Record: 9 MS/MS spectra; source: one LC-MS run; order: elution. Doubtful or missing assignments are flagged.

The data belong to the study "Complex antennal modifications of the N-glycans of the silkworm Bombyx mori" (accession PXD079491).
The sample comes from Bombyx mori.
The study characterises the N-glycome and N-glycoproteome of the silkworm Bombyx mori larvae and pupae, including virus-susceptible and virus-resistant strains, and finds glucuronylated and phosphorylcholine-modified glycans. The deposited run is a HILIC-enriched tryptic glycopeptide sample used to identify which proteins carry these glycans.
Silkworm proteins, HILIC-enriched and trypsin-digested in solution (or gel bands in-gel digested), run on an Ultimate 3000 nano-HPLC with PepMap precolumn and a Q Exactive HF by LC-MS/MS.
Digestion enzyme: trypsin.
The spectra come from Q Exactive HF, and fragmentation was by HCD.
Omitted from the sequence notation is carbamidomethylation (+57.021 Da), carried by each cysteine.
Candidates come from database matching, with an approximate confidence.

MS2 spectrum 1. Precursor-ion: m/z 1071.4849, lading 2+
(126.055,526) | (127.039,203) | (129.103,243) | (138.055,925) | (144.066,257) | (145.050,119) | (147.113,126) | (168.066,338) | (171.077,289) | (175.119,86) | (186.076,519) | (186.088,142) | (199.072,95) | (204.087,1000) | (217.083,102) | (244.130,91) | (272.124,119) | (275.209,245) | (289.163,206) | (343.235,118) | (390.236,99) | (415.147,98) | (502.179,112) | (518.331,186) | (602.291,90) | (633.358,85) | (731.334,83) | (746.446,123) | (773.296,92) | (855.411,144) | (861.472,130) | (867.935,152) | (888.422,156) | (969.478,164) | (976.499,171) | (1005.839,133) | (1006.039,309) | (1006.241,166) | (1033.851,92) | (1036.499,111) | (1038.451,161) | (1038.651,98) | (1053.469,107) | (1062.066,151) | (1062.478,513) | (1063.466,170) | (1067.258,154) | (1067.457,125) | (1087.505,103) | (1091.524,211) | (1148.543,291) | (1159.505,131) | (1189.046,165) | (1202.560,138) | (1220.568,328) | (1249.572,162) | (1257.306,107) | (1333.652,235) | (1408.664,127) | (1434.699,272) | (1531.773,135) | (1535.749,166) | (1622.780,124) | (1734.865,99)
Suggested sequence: ESTDSSTTLEDDDLDKDKK
Conf.: very high
Alternatives: none in contention
Marked peaks: 1062.478 -> precursor-H2O^2, 1220.568 -> y10, 1434.699 -> y12, 275.209 -> y2, 129.103 -> y1-H2O, 1333.652 -> y11, 1091.524 -> y9, 518.331 -> y4, 976.499 -> y8, 1535.749 -> y13, 855.411 -> y15^2, 1202.560 -> y10-H2O, 861.472 -> y7, 147.113 -> y1, 1622.780 -> y14, 746.446 -> y6, 502.179 -> b5-H2O, 217.083 -> b2, 390.236 -> y3, 415.147 -> b4-H2O, 199.072 -> b2-H2O, 633.358 -> y5

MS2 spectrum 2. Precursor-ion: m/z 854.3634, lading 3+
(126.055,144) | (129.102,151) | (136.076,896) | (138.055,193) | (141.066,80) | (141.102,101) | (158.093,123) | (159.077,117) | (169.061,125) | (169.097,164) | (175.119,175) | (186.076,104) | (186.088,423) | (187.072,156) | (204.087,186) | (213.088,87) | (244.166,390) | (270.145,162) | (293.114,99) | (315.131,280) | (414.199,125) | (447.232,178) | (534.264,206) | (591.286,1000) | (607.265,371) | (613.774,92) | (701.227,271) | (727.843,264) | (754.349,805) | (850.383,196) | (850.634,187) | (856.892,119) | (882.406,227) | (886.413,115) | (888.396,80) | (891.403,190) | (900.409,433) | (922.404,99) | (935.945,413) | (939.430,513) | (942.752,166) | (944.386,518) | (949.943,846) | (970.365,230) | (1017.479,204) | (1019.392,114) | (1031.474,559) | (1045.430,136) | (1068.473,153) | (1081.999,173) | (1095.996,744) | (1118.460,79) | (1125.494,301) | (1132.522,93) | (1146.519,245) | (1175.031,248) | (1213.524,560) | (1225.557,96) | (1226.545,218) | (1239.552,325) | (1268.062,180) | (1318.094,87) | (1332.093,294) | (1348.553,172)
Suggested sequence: NAEVGSGDSSDVTEPATPEEDDDPK
Conf.: high
Alternatives: none in contention
Marked peaks: 1213.524 -> y11, 944.386 -> y8, 186.088 -> b2, 244.166 -> y2, 607.265 -> y11^2, 315.131 -> b3, 701.227 -> PEEDDD internal, 1348.553 -> b14, 270.145 -> PAT internal, 129.102 -> y1-H2O, 1045.430 -> y9, 169.061 -> b2-NH3, 414.199 -> b4, 158.093 -> a2, 1019.392 -> b11, 1118.460 -> b12

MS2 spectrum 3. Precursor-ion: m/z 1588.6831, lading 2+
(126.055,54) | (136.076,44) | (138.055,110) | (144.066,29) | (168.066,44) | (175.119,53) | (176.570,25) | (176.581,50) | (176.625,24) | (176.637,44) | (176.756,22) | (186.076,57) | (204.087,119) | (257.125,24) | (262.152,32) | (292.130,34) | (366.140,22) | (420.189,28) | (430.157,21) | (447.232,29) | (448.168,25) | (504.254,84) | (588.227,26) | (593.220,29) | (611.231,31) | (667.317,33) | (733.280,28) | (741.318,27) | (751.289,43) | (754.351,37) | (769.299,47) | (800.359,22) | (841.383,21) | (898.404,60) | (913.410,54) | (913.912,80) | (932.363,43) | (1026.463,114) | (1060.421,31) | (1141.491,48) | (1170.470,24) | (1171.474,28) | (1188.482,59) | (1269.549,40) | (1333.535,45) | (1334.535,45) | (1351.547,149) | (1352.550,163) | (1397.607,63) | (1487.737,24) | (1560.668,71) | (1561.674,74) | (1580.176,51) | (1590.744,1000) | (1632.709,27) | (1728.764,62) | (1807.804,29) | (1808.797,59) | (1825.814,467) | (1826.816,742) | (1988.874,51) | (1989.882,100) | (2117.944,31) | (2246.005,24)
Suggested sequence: SSSADYSAYQQYPPAYQQDQGSSYGGGASR
Conf.: very high
Alternatives: none in contention
Marked peaks: 1826.816 -> y18 M+1, 1825.814 -> y18, 1352.550 -> b12 M+1, 1351.547 -> b12, 1026.463 -> y11, 1989.882 -> y19 M+1, 504.254 -> y6, 913.912 -> y18^2 M+1, 1561.674 -> y15 M+1, 1560.668 -> y15, 1397.607 -> y14, 1728.764 -> y17, 898.404 -> y10, 1808.797 -> y18-NH3, 1188.482 -> b11, 913.410 -> y18^2, 175.119 -> y1, 1580.176 -> precursor-NH3^2, 1988.874 -> y19, 1141.491 -> y12, 769.299 -> b8, 1334.535 -> b12-H2O M+1, 1333.535 -> b12-H2O, 136.076 -> Y immonium, 932.363 -> b9, 751.289 -> b8-H2O, 1269.549 -> y13, 754.351 -> y8, 292.130 -> YQ internal, 667.317 -> y7, 262.152 -> y2, 1060.421 -> b10, 611.231 -> b6, 593.220 -> b6-H2O, 1807.804 -> y18-H2O, 447.232 -> y5, 420.189 -> YQQ internal, 1171.474 -> b11-H2O M+1, 448.168 -> b5, 257.125 -> QQ internal, 1170.470 -> b11-H2O, 430.157 -> b5-H2O, 841.383 -> y9

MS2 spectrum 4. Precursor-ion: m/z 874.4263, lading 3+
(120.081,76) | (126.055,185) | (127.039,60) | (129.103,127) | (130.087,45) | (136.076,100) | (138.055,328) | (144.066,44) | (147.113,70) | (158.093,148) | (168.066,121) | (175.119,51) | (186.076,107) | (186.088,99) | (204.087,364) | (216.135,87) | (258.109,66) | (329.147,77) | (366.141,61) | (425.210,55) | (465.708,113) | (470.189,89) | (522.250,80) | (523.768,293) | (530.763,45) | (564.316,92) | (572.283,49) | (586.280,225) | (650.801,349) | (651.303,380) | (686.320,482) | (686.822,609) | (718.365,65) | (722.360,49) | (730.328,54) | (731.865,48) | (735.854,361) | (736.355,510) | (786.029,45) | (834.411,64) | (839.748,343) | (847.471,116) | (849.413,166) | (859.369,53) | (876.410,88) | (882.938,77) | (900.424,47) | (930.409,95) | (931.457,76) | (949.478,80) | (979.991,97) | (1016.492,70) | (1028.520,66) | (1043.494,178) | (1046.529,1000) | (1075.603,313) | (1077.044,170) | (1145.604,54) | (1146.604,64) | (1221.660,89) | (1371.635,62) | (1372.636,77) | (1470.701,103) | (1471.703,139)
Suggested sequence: DPQEPPPPPPPEKPWSEEESPVR
Conf.: low
Alternatives: YEVYAM(ox)DVLISTGEAVGREMDTR - very low
Different peptides fit this precursor.
Marked peaks (best match): 158.093 -> y1-NH3, 470.189 -> b4, 175.119 -> y1

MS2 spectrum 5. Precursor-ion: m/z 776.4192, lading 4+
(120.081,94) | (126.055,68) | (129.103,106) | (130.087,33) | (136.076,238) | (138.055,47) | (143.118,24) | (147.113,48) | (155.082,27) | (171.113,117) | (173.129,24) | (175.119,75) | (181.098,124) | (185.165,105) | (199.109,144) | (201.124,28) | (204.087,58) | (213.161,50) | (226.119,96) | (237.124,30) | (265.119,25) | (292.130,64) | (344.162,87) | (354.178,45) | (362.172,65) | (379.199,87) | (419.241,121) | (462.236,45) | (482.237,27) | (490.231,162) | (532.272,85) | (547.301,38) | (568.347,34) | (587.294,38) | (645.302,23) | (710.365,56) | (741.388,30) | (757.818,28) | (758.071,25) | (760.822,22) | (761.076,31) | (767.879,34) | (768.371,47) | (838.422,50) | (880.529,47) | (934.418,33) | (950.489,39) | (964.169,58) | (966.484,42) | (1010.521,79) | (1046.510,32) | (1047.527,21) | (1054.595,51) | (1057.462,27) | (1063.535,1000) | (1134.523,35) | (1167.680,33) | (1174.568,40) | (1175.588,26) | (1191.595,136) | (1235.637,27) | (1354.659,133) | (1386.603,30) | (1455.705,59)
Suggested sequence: IVATNEHGKDEAEVEITVLSSPSKPGGPLK
Conf.: high
Alternatives: none in contention
Marked peaks: 129.103 -> y1-H2O, 185.165 -> a2, 964.169 -> y28^3, 1054.595 -> y11, 213.161 -> b2, 147.113 -> y1, 880.529 -> y9, 568.347 -> y6, 130.087 -> y1-NH3, 1167.680 -> y12, 1047.527 -> b10-H2O

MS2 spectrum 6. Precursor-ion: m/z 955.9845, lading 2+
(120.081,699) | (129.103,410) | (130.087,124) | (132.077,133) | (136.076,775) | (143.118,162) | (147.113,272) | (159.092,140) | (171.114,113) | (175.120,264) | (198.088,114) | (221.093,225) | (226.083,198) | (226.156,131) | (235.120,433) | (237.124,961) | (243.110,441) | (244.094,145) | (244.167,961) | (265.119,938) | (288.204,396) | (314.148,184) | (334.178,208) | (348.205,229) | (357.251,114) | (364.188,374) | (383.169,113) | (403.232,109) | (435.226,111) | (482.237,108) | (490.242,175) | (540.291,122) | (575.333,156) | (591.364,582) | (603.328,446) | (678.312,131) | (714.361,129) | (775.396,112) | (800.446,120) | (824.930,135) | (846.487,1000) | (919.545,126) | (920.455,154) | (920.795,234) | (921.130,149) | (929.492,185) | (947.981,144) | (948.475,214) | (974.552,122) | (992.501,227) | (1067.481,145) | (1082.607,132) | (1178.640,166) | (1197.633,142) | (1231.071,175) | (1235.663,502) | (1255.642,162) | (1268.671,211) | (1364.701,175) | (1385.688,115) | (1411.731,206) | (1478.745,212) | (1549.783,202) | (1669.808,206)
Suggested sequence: NQASVGVYELEWQFIK
Conf.: high
Alternatives: none in contention
Marked peaks: 136.076 -> Y immonium, 120.081 -> F immonium, 243.110 -> b2, 129.103 -> y1-H2O, 147.113 -> y1, 1411.731 -> y11, 226.083 -> b2-NH3, 314.148 -> b3, 1255.642 -> y9, 159.092 -> W immonium, 130.087 -> y1-NH3, 383.169 -> b4-H2O, 482.237 -> b5-H2O

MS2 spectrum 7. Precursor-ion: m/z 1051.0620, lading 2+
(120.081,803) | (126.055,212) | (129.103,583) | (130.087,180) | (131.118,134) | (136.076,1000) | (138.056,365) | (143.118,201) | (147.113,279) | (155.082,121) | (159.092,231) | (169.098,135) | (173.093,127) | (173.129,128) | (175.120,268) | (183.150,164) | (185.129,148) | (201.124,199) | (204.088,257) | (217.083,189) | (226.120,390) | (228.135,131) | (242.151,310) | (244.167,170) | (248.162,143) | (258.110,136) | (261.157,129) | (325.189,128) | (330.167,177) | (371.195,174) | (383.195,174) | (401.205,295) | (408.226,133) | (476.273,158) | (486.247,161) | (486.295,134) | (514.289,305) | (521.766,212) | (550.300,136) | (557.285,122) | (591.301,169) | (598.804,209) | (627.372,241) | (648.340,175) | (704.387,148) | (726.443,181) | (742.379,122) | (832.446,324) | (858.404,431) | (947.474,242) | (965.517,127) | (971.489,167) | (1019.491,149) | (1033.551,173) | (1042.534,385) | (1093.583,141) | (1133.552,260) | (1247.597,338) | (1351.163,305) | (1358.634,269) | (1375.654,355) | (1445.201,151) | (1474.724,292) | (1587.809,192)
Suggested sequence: LASEILVQNWDGALDDLTK
Conf.: very high
Alternatives: none in contention
Marked peaks: 129.103 -> y1-H2O, 1042.534 -> precursor-NH3^2, 1375.654 -> y12, 1247.597 -> y11, 832.446 -> y8, 242.151 -> GAL internal, 514.289 -> b5, 401.205 -> b4, 1474.724 -> y13, 147.113 -> y1, 1358.634 -> y12-NH3, 1133.552 -> y10, 947.474 -> y9, 627.372 -> b6, 159.092 -> W immonium, 1587.809 -> y14, 726.443 -> b7, 130.087 -> y1-NH3, 330.167 -> SEI internal, 383.195 -> b4-H2O, 244.167 -> a3, 591.301 -> y5, 476.273 -> y4, 185.129 -> b2, 704.387 -> y6, 248.162 -> y2, 486.295 -> a5

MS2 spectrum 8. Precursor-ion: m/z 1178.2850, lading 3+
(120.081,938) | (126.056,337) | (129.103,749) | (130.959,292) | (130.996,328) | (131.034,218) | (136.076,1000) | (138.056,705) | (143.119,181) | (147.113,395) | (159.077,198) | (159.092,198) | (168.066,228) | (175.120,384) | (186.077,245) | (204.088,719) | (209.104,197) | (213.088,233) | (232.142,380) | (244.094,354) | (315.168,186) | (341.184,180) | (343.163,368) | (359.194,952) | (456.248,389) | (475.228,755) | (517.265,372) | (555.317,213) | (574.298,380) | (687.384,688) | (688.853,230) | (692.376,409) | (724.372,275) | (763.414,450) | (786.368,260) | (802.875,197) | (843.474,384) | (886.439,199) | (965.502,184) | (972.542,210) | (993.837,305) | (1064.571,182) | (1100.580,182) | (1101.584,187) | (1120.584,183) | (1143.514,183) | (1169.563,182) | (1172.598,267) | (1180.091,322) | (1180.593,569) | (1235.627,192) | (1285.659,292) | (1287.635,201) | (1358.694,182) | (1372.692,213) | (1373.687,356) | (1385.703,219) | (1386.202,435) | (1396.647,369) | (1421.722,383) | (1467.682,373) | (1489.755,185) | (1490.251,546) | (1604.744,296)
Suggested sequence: GDAVLVHAGSGGVGQAAIAIALHAGCDVFTTVGTPDK
Conf.: high
Alternatives: none in contention
Marked peaks: 359.194 -> y3, 120.081 -> F immonium, 129.103 -> y1-H2O, 1490.251 -> y31^2 M+1, 763.414 -> b8, 1386.202 -> y29^2 M+1, 692.376 -> b7, 147.113 -> y1, 456.248 -> b5, 1467.682 -> y14, 517.265 -> y5, 1396.647 -> y13, 343.163 -> b4, 244.094 -> b3, 1604.744 -> y15, 724.372 -> b17^2, 1172.598 -> precursor-NH3^3, 688.853 -> b16^2, 1385.703 -> y29^2, 555.317 -> b6, 802.875 -> y15^2, 315.168 -> a4, 1489.755 -> y31^2, 965.502 -> y9, 1120.584 -> b13, 1358.694 -> b16-H2O, 1064.571 -> y10, 341.184 -> y3-H2O

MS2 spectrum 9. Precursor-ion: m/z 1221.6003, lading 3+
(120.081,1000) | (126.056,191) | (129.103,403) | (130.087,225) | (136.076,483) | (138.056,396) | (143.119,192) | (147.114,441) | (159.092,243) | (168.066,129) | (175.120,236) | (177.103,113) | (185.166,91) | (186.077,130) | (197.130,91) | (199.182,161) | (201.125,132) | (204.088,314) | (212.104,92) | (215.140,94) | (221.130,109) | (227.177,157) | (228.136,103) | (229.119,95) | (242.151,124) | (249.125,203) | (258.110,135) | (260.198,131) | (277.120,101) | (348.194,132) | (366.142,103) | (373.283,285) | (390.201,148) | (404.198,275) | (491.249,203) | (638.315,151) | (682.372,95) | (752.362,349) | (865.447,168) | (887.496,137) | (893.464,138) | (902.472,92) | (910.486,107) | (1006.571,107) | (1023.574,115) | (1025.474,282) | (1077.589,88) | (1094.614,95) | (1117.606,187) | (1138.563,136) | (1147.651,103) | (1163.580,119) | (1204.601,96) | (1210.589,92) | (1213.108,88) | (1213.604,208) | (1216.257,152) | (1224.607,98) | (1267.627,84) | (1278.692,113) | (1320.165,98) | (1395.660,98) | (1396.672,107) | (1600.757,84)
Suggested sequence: QHFIGVLDIAGFEIFDFNGFEQLCINFTNEK
Conf.: high
Alternatives: none in contention
Marked peaks: 120.081 -> F immonium, 147.114 -> y1, 129.103 -> y1-H2O, 752.362 -> y6, 1025.474 -> y8, 130.087 -> y1-NH3, 491.249 -> y4, 865.447 -> y7, 638.315 -> y5, 390.201 -> y3, 893.464 -> b8-NH3, 1138.563 -> y9, 242.151 -> IAG internal, 1023.574 -> b9, 1396.672 -> y11 M+1, 910.486 -> b8, 1395.660 -> y11, 1094.614 -> b10, 682.372 -> b6, 1077.589 -> b10-NH3